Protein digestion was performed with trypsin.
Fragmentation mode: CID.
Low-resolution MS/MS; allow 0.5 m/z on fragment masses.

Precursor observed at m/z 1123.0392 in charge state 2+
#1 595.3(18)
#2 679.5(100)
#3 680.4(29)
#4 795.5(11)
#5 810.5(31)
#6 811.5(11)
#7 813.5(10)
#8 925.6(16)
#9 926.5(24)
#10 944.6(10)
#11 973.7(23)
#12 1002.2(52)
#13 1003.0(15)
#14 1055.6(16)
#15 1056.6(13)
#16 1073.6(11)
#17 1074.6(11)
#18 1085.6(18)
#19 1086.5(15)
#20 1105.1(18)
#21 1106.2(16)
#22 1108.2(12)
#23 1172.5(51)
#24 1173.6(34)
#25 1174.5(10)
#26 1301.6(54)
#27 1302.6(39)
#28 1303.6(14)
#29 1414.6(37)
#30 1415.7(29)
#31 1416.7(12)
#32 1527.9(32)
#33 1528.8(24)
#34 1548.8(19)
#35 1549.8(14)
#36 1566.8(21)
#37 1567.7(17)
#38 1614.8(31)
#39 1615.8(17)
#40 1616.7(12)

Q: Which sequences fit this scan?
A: ELGPSFSLLESC(+57.02)DMPFFIR
Match probability: 99%
Next best: none in contention

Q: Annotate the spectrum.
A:
ion	m/z
y5	679.5
y5 M+1	680.4
y6	810.5
y6 M+1	811.5
b8-H2O	813.5
y7	925.6
b9-H2O	926.5
b9	944.6
y16^2	973.7
y17^2	1002.2
b10-H2O	1055.6
b10-H2O M+1	1056.6
b10	1073.6
y8	1085.6
y8 M+1	1086.5
y9	1172.5
y9 M+1	1173.6
y10	1301.6
y10 M+1	1302.6
y11	1414.6
y11 M+1	1415.7
y12	1527.9
y12 M+1	1528.8
b14-H2O	1548.8
b14-H2O M+1	1549.8
b14	1566.8
b14 M+1	1567.7
y13	1614.8
y13 M+1	1615.8